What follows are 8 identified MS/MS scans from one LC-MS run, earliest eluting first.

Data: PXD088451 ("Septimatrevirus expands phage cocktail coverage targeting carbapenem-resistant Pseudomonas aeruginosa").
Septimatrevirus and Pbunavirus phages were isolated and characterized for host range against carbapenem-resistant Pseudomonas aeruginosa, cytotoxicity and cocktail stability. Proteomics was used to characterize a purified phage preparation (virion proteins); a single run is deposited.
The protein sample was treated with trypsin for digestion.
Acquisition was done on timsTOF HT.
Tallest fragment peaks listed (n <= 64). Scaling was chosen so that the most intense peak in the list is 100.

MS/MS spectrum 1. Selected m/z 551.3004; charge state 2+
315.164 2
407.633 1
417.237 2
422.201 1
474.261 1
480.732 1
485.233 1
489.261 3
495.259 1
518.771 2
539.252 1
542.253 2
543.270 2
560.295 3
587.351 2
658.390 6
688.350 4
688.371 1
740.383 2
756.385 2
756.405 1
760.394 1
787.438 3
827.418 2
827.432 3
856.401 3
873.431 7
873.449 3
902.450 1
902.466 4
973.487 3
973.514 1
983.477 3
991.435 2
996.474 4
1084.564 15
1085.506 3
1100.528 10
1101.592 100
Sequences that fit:
1. KADEALGAAQK 0.90
PTMs: none | Bonds covered: 8 of 10 | Neutral mass: 1100.586 Da
Fragment annotation: 474.261 y(5), 587.351 y(6) +L, 658.390 y(7) +A, 787.438 y(8) +E, 902.450 y(9) +D, 973.487 y(10) +A, 315.164 b(3) +KAD, 756.385 b(8), 827.432 b(9) +A, 1101.592 p

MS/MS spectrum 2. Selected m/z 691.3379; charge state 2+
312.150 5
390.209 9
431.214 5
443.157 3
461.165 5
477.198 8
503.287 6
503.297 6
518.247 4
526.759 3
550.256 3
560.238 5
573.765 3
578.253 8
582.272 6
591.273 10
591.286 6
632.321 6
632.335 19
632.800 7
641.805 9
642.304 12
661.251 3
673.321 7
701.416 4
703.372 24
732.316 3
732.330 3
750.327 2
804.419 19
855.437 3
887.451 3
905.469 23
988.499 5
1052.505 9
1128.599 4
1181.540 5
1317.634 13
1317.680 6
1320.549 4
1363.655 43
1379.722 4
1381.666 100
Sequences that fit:
1. VTEM(ox)TTAELQSR 0.99
PTMs: oxidation on M4 | Bonds covered: 9 of 11 | Neutral mass: 1380.661 Da
Fragment annotation: 390.209 y(3) +QSR, 503.297 y(4) +L, 632.335 y(5) +E, 703.372 y(6) +A, 804.419 y(7) +T, 905.469 y(8) +T, 1052.505 y(9) +M(ox), 526.759 y(9)++, 1181.540 y(10) +E, 591.273 y(10)++, 641.805 y(11)++ +T, 477.198 b(4), 578.253 b(5) +T, 750.327 b(7) +TA, 887.451 y(8)-H2O, 988.499 y(9)-CH4SO, 518.247 y(9)-NH3++, 582.272 y(10)-H2O++, 632.800 y(11)-H2O++, 312.150 b(3)-H2O, 560.238 b(5)-H2O, 732.330 b(7)-H2O, 550.256 a(5), 1381.666 p, 642.304 y(11)++ 13C

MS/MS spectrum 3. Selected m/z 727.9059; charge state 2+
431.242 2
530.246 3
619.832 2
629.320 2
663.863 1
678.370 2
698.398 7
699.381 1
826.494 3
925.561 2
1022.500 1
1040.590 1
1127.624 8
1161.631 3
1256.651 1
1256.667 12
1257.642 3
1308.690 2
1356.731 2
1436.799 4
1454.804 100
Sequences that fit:
1. VVESDVKPGLHFK 0.99
PTMs: none | Bonds covered: 10 of 12 | Neutral mass: 1453.797 Da
Fragment annotation: 431.242 y(3) +HFK, 698.398 y(6) +PGL, 826.494 y(7) +K, 925.561 y(8) +V, 1040.590 y(9) +D, 1127.624 y(10) +S, 1256.667 y(11) +E, 678.370 y(12)++ +V, 530.246 b(5), 629.320 b(6) +V, 1161.631 b(11), 1308.690 b(12) +F, 619.832 y(11)-H2O++, 1454.804 p

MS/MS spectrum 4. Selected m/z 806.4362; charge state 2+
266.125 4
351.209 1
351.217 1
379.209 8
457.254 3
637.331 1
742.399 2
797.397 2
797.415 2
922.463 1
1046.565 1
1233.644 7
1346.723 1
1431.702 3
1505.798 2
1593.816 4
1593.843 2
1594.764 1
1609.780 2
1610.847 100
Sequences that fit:
1. AGHLPTLDAVAQYQK 0.90
PTMs: none | Bonds covered: 6 of 14 | Neutral mass: 1610.858 Da
Fragment annotation: 637.331 y(5), 922.463 y(8) +DAV, 1233.644 y(11) +PTL, 1346.723 y(12) +L, 742.399 y(13)++ +H, 266.125 b(3) +AGH, 379.209 b(4) +L, 1046.565 b(11), 351.217 a(4)

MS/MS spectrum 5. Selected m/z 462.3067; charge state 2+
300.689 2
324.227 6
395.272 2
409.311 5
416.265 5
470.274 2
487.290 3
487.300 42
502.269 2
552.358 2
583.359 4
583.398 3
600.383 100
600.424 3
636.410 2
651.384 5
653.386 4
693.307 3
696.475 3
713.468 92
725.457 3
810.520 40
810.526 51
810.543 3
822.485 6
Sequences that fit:
1. LPLLAQIR 0.99
PTMs: none | Bonds covered: 6 of 7 | Neutral mass: 922.599 Da
Fragment annotation: 416.265 y(3) +QIR, 487.300 y(4) +A, 600.383 y(5) +L, 713.468 y(6) +L, 810.520 y(7) +P, 324.227 b(3) +LPL, 636.410 b(6) +LAQ, 470.274 y(4)-NH3, 583.359 y(5)-NH3

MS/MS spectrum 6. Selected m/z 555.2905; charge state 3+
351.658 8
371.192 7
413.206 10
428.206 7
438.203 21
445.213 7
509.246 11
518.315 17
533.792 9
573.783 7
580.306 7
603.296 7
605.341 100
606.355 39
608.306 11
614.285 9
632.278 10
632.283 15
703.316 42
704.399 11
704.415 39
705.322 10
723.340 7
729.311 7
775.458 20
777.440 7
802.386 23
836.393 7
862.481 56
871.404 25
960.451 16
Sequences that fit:
1. GHPPGADAVSAVSMLVR 0.90
PTMs: none | Bonds covered: 7 of 16 | Neutral mass: 1662.850 Da
Fragment annotation: 518.315 y(4), 605.341 y(5) +S, 704.415 y(6) +V, 775.458 y(7) +A, 862.481 y(8) +S, 632.278 b(7), 703.316 b(8) +A, 802.386 b(9) +V, 445.213 b(10)++ +S, 960.451 b(11) +A, 573.783 b(13)++ +VS, 428.206 b(5)-H2O, 871.404 b(10)-H2O, 438.203 int. PPGAD

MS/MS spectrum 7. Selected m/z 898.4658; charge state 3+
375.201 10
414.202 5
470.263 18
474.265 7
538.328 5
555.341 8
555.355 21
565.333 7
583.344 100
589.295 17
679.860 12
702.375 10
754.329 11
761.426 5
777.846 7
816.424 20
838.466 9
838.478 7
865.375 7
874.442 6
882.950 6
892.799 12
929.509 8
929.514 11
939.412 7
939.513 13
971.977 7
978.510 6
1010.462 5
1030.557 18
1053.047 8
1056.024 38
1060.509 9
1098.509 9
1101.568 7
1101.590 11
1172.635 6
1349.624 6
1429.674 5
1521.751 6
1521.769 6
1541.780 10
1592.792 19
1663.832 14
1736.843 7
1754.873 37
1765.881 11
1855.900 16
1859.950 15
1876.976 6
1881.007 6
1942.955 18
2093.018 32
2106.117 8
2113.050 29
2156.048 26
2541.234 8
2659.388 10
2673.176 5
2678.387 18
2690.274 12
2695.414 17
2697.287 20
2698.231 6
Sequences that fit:
1. LLADGIPASTPDGQGQAATLNLDVAER 0.99
PTMs: none | Bonds covered: 14 of 26 | Neutral mass: 2692.376 Da
Fragment annotation: 375.201 y(3) +AER, 474.265 y(4) +V, 589.295 y(5) +D, 702.375 y(6) +L, 816.424 y(7) +N, 929.509 y(8) +L, 1030.557 y(9) +T, 1101.590 y(10) +A, 1172.635 y(11) +A, 1754.873 y(17), 1855.900 y(18) +T, 1942.955 y(19) +S, 971.977 y(19)++, 1056.024 y(21)++ +PA, 470.263 b(5), 583.344 b(6) +I, 838.466 b(9) +PAS, 939.513 b(10) +T, 1521.751 b(16), 1592.792 b(17) +A, 1663.832 b(18) +A, 1736.843 y(17)-H2O, 2093.018 y(21)-H2O, 565.333 b(6)-H2O, 1859.950 b(20)-H2O, 555.355 a(6), 892.799 p-NH3+++

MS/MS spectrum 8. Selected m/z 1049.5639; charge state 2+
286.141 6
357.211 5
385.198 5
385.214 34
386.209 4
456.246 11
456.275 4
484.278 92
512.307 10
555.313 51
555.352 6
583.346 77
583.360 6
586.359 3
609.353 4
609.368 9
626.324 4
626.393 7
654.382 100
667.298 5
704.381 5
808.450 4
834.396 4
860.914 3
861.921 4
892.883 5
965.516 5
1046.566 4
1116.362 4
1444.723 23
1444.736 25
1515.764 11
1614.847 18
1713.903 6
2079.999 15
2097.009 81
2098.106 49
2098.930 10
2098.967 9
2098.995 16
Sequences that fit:
1. ADVVVVAPDVSGWVTDLEVK 0.90
PTMs: none | Bonds covered: 8 of 19 | Neutral mass: 2097.113 Da
Fragment annotation: 704.381 y(6), 1046.566 y(9) +GWV, 1444.736 y(13), 1515.764 y(14) +A, 1614.847 y(15) +V, 1713.903 y(16) +V, 286.141 b(3) +ADV, 385.214 b(4) +V, 484.278 b(5) +V, 583.346 b(6) +V, 654.382 b(7) +A, 965.516 b(10) +PDV, 357.211 y(3)-H2O, 555.352 a(6), 626.393 a(7), 2098.106 p